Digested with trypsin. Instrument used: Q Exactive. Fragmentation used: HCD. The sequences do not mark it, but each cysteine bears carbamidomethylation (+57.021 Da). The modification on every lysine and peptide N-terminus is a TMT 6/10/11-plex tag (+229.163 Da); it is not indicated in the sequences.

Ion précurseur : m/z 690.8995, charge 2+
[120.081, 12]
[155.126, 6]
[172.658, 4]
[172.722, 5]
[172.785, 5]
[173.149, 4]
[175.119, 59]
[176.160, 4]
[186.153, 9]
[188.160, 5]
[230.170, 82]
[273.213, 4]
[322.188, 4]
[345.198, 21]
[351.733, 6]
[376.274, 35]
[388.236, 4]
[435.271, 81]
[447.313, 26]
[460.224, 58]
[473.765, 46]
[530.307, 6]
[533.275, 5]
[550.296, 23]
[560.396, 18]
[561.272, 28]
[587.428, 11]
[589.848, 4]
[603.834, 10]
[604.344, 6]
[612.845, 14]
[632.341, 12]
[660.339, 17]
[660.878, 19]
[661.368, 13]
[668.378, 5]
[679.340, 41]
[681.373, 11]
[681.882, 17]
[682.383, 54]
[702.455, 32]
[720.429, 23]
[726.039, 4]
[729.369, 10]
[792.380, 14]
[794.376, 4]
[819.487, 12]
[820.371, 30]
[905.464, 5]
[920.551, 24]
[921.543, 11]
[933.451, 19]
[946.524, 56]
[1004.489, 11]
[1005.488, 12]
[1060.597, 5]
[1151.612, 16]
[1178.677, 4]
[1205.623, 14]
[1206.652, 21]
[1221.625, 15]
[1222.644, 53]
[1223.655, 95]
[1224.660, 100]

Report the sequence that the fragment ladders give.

The neutral mass calculated from the precursor m/z 690.8995 and charge 2+ is 1379.784 Da.

Reading the y ions from the C-terminus, with water plus a proton (19.018) as the start:
y1 175.119: +156.101 = R
y2 322.188: +147.069 = F
y3 435.271: +113.083 = L/I
y4 550.296: +115.025 = D
y5 679.340: +129.044 = E
Between the last y ion and the whole peptide (MH+): 701.45 = tentatively D + K(+229.16), after taking off the terminal +229.16, order unknown

b ions read from the N-terminal end; the starting point is a proton (1.007):
b1 587.428: +586.421 = K(+229.16) with the terminal +229.16
b2 702.455: +115.027 = D
b4 946.524: +244.069 = tentatively D + E, or M(+15.99) + P, order unknown
Delta mass, final b ion to full peptide (MH+ minus water): 416.26 = residues not identified by this step

Spectrum assigned to KDEDLFR (calc. 1379.781 Da). The masses do not tell L from I, so that choice is not read from the ladders.

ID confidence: very strong, 99%
Peaks accounted for:
- 120.081: imm F
- 175.119: y1
- 230.170: cleaved tag
- 322.188: y2
- 435.271: y3
- 473.765: b4++
- 530.307: b5++
- 533.275: y4-NH3
- 550.296: y4
- 587.428: b1
- 679.340: y5
- 682.383: precursor-NH3++
- 702.455: b2
- 946.524: b4